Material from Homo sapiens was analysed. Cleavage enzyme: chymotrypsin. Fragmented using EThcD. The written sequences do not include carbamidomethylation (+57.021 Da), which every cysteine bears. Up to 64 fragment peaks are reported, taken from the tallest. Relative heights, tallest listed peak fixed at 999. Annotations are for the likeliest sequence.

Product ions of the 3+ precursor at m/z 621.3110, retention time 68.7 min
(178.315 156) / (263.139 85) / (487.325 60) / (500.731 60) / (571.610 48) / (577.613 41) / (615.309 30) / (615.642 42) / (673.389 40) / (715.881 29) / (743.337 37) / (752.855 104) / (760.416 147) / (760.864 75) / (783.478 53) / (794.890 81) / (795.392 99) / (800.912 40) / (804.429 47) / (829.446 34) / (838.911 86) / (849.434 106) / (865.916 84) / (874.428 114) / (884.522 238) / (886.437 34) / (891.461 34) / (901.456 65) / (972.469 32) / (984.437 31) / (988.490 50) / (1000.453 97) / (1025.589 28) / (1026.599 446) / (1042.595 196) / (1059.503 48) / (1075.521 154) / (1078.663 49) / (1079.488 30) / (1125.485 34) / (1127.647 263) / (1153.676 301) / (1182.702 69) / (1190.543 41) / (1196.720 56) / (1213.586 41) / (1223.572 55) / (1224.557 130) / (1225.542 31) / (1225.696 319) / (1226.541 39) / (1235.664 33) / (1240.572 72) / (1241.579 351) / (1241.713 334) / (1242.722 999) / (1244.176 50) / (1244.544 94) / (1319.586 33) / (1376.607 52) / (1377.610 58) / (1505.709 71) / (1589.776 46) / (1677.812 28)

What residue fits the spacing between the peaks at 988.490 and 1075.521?
The difference is 87.031, which corresponds to serine (S), residue mass 87.032.

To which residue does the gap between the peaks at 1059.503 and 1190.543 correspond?
Between the peaks lies a gap of 131.040, matching methionine (M), for which the residue mass is 131.040.

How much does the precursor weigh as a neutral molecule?
It comes to 1860.911 Da, via (m/z − 1.00728) × 3.

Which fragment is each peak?
988.490 (y(9)), 1075.521 (y(10) +S), 760.864 (y(14)²⁺), 972.469 (z(9)), 1059.503 (z(10) +S), 1190.543 (z(11) +M), 1319.586 (z(12) +E), 1376.607 (z(13) +G), 752.855 (z(14)²⁺ +K), 874.428 (b(8)), 865.916 (b(16)²⁺), 487.325 (c(4)), 673.389 (c(6) +GE), 804.429 (c(7) +M), 891.461 (c(8) +S), 1589.776 (c(14)), 795.392 (c(14)²⁺), 838.911 (c(15)²⁺ +S), 1377.610 (z(13)+H), 1505.709 (z(14)+H), 615.309 (prec-H2O³⁺), 615.642 (prec-H2O³⁺ iso1)

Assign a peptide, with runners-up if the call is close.
DIIKGEMSRPGEVCSAL
Est. probability: 0.99
Close rivals: none

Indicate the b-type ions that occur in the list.
b8 and b16.

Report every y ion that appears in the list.
y9, y10 and y14.

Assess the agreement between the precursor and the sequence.
The error is +2.0 ppm relative to the theoretical m/z of 621.3097.